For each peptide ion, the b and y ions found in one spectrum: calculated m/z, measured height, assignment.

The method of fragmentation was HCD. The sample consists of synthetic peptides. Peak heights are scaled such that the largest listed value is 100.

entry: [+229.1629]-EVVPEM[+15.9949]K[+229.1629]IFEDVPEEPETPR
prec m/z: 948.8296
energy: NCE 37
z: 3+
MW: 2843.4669
         #        M/Z    rel_int        Ion
-------------------------------------------
         1    557.350        100         b3
         2    458.281         90         b2
         3    599.315         83         y5
         4    359.213         60         b1
         5   1053.521         50         y9
         6    954.453         49         y8
         7    373.219         25         y3
         8    728.357         22         y6
         9    272.172         19         y2
        10    896.484         19      b11++
        11    783.445         11         b5
        12    175.119         10         y1
        13    644.373         10       b7++
        14   1168.548         10        y10
        15   1444.659         10        y12
        16    700.915          7       b8++
        17   1297.591          7        y11
        18    946.018          6      b12++
        19   1144.570          6      y17++
        20    958.004          4      y14++
        21    477.730          3       y8++
        22    654.402          3         b4
        23   1059.066          3      b14++
        24   1557.743          3        y13

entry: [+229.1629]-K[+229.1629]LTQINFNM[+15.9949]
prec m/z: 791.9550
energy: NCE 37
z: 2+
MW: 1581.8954
         #        M/Z    rel_int        Ion
-------------------------------------------
         1    578.876        100       b6++
         2    465.313         65       b4++
         3    521.855         37       b5++
         4    929.618         33         b4
         5    652.411         23       b7++
         6   1156.745         20         b6
         7    587.428         19         b1
         8    709.432         17       b8++
         9    280.096         12         y2
        10    801.560         12         b3
        11   1042.703         11         b5
        12    166.053         10         y1
        13    700.512         10         b2
        14    427.165          2         y3
        15   1303.814          2         b7
        16   1417.857          1         b8

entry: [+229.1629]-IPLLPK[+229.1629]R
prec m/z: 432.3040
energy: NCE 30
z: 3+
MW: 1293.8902
         #        M/Z    rel_int        Ion
-------------------------------------------
         1    476.829        100       y6++
         2    343.254         50         b1
         3    553.391         48         b3
         4    175.119         27         y1
         5    560.897         23       b6++
         6    666.475         12         b4
         7    315.218          9       y3++
         8    952.651          7         y6
         9    629.430          6         y3
        10    371.760          2       y4++
        11    440.307          2         b2
        12    428.303          1       y5++
        13    742.514          1         y4
        14    855.598          1         y5

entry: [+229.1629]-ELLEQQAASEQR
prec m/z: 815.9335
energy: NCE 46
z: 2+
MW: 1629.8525
         #        M/Z    rel_int        Ion
-------------------------------------------
         1    359.213        100         b1
         2    472.297         64         b2
         3    585.381         45         b3
         4    175.119         43         y1
         5    303.178         38         y2
         6    714.424         33         b4
         7    842.482         12         b5
         8    519.252          5         y4
         9    590.289          5         y5
        10    661.326          5         y6
        11    917.444          5         y8
        12    970.541          4         b6
        13    432.220          3         y3
        14    789.385          3         y7
        15   1041.578          2         b7
        16   1046.486          2         y9
        17   1159.570          2        y10
        18   1272.654          2        y11

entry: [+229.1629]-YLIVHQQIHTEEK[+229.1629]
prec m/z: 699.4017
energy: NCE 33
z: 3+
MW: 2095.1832
         #        M/Z    rel_int        Ion
-------------------------------------------
         1    556.327        100       b7++
         2    735.409         87         y4
         3    872.468         76         y5
         4    492.297         70       b6++
         5    718.470         56         b4
         6    612.869         50       b8++
         7    634.361         39         y3
         8    376.276         37         y1
         9    619.402         31         b3
        10    681.398         28       b9++
        11    505.318         26         y2
        12    506.318         26         b2
        13    428.268         22       b5++
        14    855.529         20         b5
        15    985.552         19         y6
        16    689.867         17       y9++
        17    393.234         13         b1
        18    493.279          9       y6++
        19    852.486          9      y12++
        20   1111.646          9         b7
        21   1113.610          9         y7
        22    621.338          7       y8++
        23    796.443          7      b11++
        24    983.588          7         b6
        25    731.922          6      b10++
        26   1224.730          6         b8
        27    739.402          4      y10++
        28    860.965          4      b12++
        29   1241.669          4         y8

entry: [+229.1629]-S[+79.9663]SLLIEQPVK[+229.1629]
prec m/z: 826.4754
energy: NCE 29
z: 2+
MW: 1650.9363
         #        M/Z    rel_int        Ion
-------------------------------------------
         1    572.397        100         y3
         2    376.276         63         y1
         3    829.498         46         y5
         4    710.369         32         b4
         5    700.456         31         y4
         6    942.582         30         y6
         7    823.453         27         b5
         8    397.169         25         b1
         9   1055.666         18         y7
        10    597.285         17         b3
        11   1080.554         17         b7
        12    952.495         16         b6
        13   1255.782         12         y9
        14    475.344          6         y2
        15   1168.750          6         y8
        16    484.201          5         b2
        17   1276.675          4         b9

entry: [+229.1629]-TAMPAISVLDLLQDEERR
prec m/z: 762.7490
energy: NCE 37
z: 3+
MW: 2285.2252
         #        M/Z    rel_int        Ion
-------------------------------------------
         1    529.783        100       y8++
         2    533.295         93         b3
         3    701.385         80         b5
         4    295.156         67       y4++
         5    331.218         42         b1
         6    175.119         40         y1
         7    402.255         36         b2
         8    877.476         36      y15++
         9    901.501         29         b7
        10    814.469         27         b6
        11    166.114         20       y2++
        12   1228.681         18        b10
        13    230.635         16       y3++
        14   1058.559         16         y8
        15    589.305         13         y4
        16    978.515         13      y17++
        17   1056.564         13      b17++
        18    473.241          9       y7++
        19    736.889          9      y12++
        20    942.996          9      y16++
        21   1173.586          9         y9
        22    416.699          7       y6++
        23    587.297          7       y9++
        24    643.839          7      y10++
        25    832.391          7         y6
        26    945.475          7         y7
        27    460.263          4         y3
        28    630.348          4         b4
        29    704.332          4         y5
        30   1286.670          4        y10

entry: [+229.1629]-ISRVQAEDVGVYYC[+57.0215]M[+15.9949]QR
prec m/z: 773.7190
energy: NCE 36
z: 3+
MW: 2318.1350
         #        M/Z    rel_int        Ion
-------------------------------------------
         1    564.814        100       b8++
         2    642.859         79      b10++
         3    175.119         46         y1
         4    692.393         32      b11++
         5    343.254         17         b1
         6    293.697         15       b3++
         7    614.348         14       b9++
         8    303.178         12         y2
         9    507.301         11       b7++
        10    773.925         11      b12++
        11    407.261          8       b5++
        12    430.286          6         b2
        13    685.456          5         b4
        14    442.779          3       b6++
        15    586.387          2         b3
        16    610.244          2         y4

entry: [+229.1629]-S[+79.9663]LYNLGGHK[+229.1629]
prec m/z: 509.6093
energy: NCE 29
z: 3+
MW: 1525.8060
         #        M/Z    rel_int        Ion
-------------------------------------------
         1    509.288        100       y7++
         2    257.171         92       y2++
         3    627.378         89         y4
         4    376.276         84         y1
         5    314.192         82       y4++
         6    787.359         76         b4
         7    285.682         52       y3++
         8    370.734         45       y5++
         9    570.356         38         y3
        10    513.335         32         y2
        11    673.316         27         b3
        12   1014.486         15         b7
        13    397.169         13         b1
        14    427.756         13       y6++
        15    900.443         10         b5
        16    576.276          9       b8++
        17    957.464          9         b6
        18    565.830          8       y8++
        19    740.462          7         y5

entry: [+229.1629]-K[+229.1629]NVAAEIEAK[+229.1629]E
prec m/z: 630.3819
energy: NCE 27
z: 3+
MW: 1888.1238
         #        M/Z    rel_int        Ion
-------------------------------------------
         1    536.332        100       b6++
         2    592.874         76       b7++
         3    657.395         64       b8++
         4    436.292         56       b4++
         5    705.398         49         y4
         6    400.773         41       b3++
         7    576.355         41         y3
         8    471.810         36       b5++
         9    818.482         24         y5
        10    505.318         21         y2
        11    692.914         21       b9++
        12   1018.562         15         y7
        13    947.525         14         y6
        14   1089.599         12         y8
        15    351.239          8       b2++
        16   1071.656          5         b6
        17    294.218          4       b1++
        18    409.745          3       y5++
        19    942.614          3         b5
        20    148.060          2         y1

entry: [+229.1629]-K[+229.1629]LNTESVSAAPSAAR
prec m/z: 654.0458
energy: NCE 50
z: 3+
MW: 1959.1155
         #        M/Z    rel_int        Ion
-------------------------------------------
         1    175.119        100         y1
         2    522.826         80       b5++
         3    566.342         74       b6++
         4    407.781         49       b3++
         5    501.278         45         y5
         6    294.218         32       b1++
         7    458.305         28       b4++
         8    730.384         26         y8
         9    587.428         25         b1
        10    350.760         17       b2++
        11    404.225         17         y4
        12    572.315         17         y6
        13    643.352         15         y7
        14    246.156         14         y2
        15    317.193         13         y3
        16    615.877         13       b7++
        17    659.393         13       b8++
        18    916.485         11        y10
        19    814.555         10         b3
        20    829.453          7         y9
        21   1044.645          6         b5
        22    251.143          5       y5++
        23    700.512          5         b2
        24   1131.677          4         b6
        25   1045.527          3        y11
        26   1146.575          3        y12
        27   1260.618          2        y13
        28    694.911          1       b9++